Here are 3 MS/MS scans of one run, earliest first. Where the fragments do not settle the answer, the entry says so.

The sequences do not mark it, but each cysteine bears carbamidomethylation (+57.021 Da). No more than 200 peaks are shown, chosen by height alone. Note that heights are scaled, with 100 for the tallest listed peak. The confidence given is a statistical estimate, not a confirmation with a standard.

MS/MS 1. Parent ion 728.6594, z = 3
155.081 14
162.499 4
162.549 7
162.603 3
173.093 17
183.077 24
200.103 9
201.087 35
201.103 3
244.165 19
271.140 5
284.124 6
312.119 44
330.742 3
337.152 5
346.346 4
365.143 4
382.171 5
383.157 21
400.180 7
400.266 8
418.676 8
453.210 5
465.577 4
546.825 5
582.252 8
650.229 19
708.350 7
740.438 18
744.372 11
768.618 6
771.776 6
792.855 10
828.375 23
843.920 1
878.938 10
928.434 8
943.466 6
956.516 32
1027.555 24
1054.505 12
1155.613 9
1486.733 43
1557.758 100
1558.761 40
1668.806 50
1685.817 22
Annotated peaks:
ion	m/z
y2	244.165
y3	400.266
y14++	792.855
y15++	828.375
b2	201.087
y7-H3PO4	740.438
y9-H3PO4	956.516
y10-H3PO4	1027.555
y11-H3PO4	1155.613
y13-H3PO4++	708.350
y14-H3PO4	1486.733
y15-H3PO4	1557.758
y16-H3PO4	1685.817
y17-H3PO4++	878.938
b2-H2O	183.077
b3-H2O	312.119
b4-H2O	383.157
b6-H2O	582.252
a2	173.093
int(AQ)	200.103
int(AQA)	271.140
int(AEAQ)	400.180
y15-H3PO4 isotope	1558.761
Possible peptides:
1) EAEAQAAMEQASEGS[+79.9663]LTRPK [60%]
2) EAEAQAAMEQASEGSLT[+79.9663]RPK [35%]
Too few site-determining ions to place the modification firmly.

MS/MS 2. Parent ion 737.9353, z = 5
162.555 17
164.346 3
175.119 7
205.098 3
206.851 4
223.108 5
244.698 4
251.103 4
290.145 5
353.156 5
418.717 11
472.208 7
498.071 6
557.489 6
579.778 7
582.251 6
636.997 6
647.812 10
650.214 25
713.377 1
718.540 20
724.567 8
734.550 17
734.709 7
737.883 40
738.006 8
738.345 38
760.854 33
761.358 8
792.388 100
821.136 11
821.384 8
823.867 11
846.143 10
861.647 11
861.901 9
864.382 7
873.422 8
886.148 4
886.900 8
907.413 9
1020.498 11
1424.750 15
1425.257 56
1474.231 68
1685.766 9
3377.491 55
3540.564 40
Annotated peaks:
ion	m/z
y1	175.119
y2	290.145
y4	582.251
y6	792.388
y7	907.413
y8	1020.498
y10++	647.812
y12++	760.854
int(SQH)	353.156
y12++ isotope	761.358
Possible peptides:
1) GSYSSQHSHLGSEFRPLQS[+79.9663]PEHHIDPIYEDR [35%]
2) GSYS[+79.9663]SQHSHLGSEFRPLQSPEHHIDPIYEDR [10%]
3) GSY[+79.9663]SSQHSHLGSEFRPLQSPEHHIDPIYEDR [10%]
4) GS[+79.9663]YSSQHSHLGSEFRPLQSPEHHIDPIYEDR [10%]
5) something else [35%]
Too few site-determining ions to place the modification firmly.

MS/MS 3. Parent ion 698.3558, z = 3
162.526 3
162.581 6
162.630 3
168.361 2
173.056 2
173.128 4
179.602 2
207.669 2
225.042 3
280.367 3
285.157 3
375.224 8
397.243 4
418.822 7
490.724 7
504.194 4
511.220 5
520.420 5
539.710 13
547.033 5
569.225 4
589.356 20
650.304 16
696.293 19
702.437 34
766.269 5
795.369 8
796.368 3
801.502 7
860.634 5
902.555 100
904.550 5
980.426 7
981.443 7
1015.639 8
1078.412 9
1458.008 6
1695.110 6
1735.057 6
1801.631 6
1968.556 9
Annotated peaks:
ion	m/z
y3	375.224
y5	589.356
y6	702.437
y7	801.502
y8	902.555
y9	1015.639
b2	173.056
b11	1078.412
y3-NH3++	179.602
b6-H3PO4	511.220
b8-H3PO4	696.293
b9-H3PO4	795.369
int(GQV)	285.157
b9-H3PO4 isotope	796.368
Possible peptides:
1) DGAS[+79.9663]PTGQVNAITVLTLLDK [90%]
2) DGASPT[+79.9663]GQVNAITVLTLLDK [5%]
Too few site-determining ions to place the modification firmly.
Calculated monoisotopic mass: 2092.0453 Da
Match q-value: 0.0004
Source protein: Caveolae-associated protein 2b (cavin2b, A0A6P6NXP6)
Residues: 70-89

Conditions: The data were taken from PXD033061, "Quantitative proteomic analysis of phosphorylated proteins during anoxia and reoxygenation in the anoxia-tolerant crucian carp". The sample derives from Carassius carassius. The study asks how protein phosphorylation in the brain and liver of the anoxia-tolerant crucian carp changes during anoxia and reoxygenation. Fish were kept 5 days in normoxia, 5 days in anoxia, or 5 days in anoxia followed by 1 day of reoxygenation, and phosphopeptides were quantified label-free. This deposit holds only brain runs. Sample conditions: material: brain; extract: phosphopeptides (TiO2 enrichment). The digesting enzyme was trypsin. Instrument: Q Exactive.